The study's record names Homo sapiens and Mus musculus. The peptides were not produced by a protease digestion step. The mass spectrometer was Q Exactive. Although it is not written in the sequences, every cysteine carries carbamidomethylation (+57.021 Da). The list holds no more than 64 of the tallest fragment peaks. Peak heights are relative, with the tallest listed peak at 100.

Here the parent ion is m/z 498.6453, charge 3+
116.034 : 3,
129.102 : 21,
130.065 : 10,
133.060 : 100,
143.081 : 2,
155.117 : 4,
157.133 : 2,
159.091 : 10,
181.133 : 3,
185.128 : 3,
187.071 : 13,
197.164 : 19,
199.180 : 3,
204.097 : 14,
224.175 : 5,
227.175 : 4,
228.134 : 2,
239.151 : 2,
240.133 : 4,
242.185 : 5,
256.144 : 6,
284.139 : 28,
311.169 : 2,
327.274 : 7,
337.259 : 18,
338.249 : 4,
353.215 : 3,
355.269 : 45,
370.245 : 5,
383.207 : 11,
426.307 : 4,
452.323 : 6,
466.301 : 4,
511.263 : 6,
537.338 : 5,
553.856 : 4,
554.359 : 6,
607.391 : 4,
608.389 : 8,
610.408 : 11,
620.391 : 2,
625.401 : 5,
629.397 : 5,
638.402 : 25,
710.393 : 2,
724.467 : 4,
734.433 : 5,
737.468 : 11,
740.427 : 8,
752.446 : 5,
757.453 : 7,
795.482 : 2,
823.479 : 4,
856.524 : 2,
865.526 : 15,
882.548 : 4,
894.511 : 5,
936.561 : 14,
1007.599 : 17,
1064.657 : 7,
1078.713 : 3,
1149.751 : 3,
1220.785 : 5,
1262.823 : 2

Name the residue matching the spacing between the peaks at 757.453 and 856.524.
Observed difference: 99.071. Matching residue: valine (V). Residue mass: 99.068.

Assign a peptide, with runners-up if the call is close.
KLIPWVQKILAAN
Reliability: almost certain, 99%
Could also be: none close

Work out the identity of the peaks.
133.060  y1 +N
204.097  y2 +A
629.397  y6
757.453  y7 +Q
856.524  y8 +V
242.185  b2 +KL
355.269  b3 +I
452.323  b4 +P
638.402  b5 +W
737.468  b6 +V
865.526  b7 +Q
553.856  b9^2+ +KI
116.034  y1-NH3
187.071  y2-NH3
740.427  y7-NH3
224.175  b2-H2O
337.259  b3-H2O
620.391  b5-H2O
327.274  a3
610.408  a5
143.081  AA internal
157.133  LA-CO internal
185.128  LA internal
199.180  LI-CO internal
227.175  LI internal
228.134  VQ internal
256.144  PW-CO internal
284.139  PW internal
370.245  QKI internal
383.207  PWV internal
426.307  KILA internal
511.263  PWVQ internal
752.446  PWVQKI internal
159.091  imm. W